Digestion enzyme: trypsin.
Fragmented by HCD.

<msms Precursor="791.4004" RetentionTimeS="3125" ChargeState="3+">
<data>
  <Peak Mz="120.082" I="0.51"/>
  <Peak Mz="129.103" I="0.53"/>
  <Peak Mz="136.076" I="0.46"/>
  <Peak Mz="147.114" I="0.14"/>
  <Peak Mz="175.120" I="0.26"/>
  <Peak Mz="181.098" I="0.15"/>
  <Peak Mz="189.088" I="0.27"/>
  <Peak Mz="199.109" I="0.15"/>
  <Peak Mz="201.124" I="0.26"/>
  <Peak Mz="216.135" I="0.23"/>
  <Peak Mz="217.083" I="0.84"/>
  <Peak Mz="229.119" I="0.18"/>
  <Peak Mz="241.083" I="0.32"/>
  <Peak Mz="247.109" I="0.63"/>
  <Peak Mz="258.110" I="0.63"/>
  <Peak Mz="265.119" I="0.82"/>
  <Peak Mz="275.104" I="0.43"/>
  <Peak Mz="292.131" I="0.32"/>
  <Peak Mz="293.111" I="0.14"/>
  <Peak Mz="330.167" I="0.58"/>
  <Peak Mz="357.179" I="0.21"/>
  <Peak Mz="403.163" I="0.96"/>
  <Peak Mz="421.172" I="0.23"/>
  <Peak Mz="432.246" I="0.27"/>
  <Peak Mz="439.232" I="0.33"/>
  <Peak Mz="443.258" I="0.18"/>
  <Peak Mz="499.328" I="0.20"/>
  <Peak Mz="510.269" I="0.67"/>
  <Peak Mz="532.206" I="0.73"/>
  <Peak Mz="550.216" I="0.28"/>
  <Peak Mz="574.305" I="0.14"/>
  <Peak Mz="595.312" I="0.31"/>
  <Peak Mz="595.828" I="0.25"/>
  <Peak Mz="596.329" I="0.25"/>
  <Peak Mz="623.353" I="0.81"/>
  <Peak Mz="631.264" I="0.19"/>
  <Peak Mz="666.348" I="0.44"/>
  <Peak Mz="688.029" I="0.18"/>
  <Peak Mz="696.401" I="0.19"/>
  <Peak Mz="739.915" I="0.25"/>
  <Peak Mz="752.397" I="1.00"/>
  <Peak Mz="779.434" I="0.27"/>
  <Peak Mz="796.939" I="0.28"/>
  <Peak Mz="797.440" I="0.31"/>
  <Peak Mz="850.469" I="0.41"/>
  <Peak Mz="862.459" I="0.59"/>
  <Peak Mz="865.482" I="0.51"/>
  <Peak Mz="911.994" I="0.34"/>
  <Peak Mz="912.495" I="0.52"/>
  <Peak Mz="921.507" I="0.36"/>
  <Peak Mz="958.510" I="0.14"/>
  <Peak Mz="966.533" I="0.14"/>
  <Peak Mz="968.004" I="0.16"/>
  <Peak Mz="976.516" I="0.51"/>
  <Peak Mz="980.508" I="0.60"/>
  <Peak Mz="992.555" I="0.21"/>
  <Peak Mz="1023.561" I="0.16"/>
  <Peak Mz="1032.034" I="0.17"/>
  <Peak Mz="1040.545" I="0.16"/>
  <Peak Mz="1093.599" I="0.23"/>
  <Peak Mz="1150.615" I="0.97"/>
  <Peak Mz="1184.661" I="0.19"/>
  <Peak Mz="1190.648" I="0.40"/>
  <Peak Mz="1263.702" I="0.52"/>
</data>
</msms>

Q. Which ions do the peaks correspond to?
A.
175.120 y1
439.232 y3
510.269 y4
623.353 y5
752.397 y6
865.482 y7
980.508 y8
1093.599 y9
1150.615 y10
1263.702 y11
696.401 y12++
739.915 y13++
796.939 y14++
862.459 y15++
911.994 y16++
976.516 y17++
1040.545 y18++
293.111 b2
421.172 b3
550.216 b4
968.004 y17-NH3++
1032.034 y18-NH3++
275.104 b2-H2O
403.163 b3-H2O
532.206 b4-H2O
265.119 a2
201.124 internal-EV-CO
216.135 internal-SK
229.119 internal-EV
258.110 internal-QE
292.131 internal-YQ
357.179 internal-QEV
136.076 imm Y
797.440 y14++ M+1
912.495 y16++ M+1

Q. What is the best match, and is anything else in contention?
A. {"EYQEVMNSKLGLDIEIATYR": 0.99}

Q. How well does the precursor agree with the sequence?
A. A theoretical m/z of 791.3983 puts the error at +2.7 ppm.